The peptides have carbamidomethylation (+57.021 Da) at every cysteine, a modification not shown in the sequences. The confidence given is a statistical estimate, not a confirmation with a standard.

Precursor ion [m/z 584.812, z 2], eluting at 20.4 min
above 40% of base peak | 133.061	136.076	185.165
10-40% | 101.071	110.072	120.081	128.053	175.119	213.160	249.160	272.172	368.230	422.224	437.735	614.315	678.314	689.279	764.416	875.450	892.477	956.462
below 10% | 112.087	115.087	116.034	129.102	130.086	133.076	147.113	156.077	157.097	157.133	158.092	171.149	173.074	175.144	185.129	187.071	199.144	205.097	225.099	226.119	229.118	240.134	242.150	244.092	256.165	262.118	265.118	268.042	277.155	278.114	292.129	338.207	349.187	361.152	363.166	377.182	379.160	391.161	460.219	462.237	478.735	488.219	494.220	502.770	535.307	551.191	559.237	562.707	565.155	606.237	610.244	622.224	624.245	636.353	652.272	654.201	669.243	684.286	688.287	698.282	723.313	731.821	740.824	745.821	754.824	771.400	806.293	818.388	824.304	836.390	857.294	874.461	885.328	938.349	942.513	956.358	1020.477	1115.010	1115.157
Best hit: LYQGATISSTK (99%)
Mods: none
Chemical formula: C51H85N13O18
Monoisotopic mass: 1167.6136 Da
Matched intensity: 24%
Bond coverage: 7 of 10
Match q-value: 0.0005
Source protein: Uncharacterized protein Rv2629 (Rv2629, P9WL63)
Position in protein: 133-143
Taxon: Mycobacterium tuberculosis
Neutral mass: 1167.609 Da
Order not shown by the fragments: L1-Y2, S8-T10
Marked peaks: y1 at 147.113 | y4 at 422.224 | y5 at 535.307 | y6 at 636.353 | y8 at 764.416 | y9 at 892.477 | b2 at 277.155 | b4 at 462.237 | y1-H2O at 129.102 | y1-NH3 at 130.086 | y9-H2O at 874.461 | y9-NH3 at 875.450 | y9-H2O++ at 437.735 | a2 at 249.160 | Q immonium at 101.071 | Y immonium at 136.076

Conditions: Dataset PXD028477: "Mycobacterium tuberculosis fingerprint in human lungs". The study covers Homo sapiens and Mycobacterium tuberculosis H37Rv. The sample: material: exhaled breath condensate; extract: total protein, trypsin digest. Proteins were subjected to digestion with trypsin. Spectra were acquired on Q Exactive HF-X.